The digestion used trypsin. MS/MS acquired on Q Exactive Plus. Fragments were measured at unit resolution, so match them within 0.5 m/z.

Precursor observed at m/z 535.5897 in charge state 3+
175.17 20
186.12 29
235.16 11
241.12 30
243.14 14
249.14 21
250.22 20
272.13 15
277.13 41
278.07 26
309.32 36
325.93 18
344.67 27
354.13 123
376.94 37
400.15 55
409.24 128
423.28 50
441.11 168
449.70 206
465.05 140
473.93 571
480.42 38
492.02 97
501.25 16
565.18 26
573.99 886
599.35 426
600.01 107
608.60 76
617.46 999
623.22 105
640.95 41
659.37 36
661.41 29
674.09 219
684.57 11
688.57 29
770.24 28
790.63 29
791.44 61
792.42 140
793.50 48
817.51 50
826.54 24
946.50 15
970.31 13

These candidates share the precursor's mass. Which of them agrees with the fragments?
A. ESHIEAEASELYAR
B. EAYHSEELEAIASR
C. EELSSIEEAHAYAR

C fits best. Count of matched b and y ions: 4 for A, 4 for B and 14 for C.

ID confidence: very high, 99%
Matched peaks:
mz,ion
175.17,y1
309.32,y5 2+
354.13,y9 3+ or b3-H2O
409.24,y3
441.11,b4-H2O
449.70,y12 3+
465.05,y8-H2O 2+
473.93,y8 2+
480.42,y4
573.99,y10 2+
617.46,y5
659.37,b6
674.09,y12 2+
688.57,y6
817.51,y7
946.50,y8